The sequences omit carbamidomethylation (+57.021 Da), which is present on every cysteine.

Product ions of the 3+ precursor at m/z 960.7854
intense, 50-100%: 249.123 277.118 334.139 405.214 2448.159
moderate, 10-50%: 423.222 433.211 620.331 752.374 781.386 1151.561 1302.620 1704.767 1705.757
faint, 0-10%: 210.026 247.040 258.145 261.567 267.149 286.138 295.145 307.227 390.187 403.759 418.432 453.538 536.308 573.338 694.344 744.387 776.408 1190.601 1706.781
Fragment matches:
y21: 2448.159
b3: 334.139
a2: 249.123
b2: 277.118
y3-H2O: 405.214
y14 isotope: 1705.757
y14: 1704.767
y23++: 1302.620
y3: 423.222
y6: 752.374
b4: 433.211
internal FF: 295.145
y2-H2O: 258.145
internal FF-CO: 267.149
y4: 536.308
internal EGV: 286.138
Putative peptide: FEGVFFAIGAHPYDVESFDESLFEK
P(correct): 0.90
Modifications: none
Molecular formula: C137H186N28O41
Monoisotopic mass: 2879.3330 Da
Precursor error: +0.5 ppm
Intensity explained: 82%
Backbone bonds with an ion: 7 of 24
Measured neutral mass: 2879.334 Da

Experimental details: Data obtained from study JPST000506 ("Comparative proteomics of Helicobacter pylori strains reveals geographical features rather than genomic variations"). Conditions of this sample: organism: Helicobacter pylori. Proteins were cut into peptides with trypsin.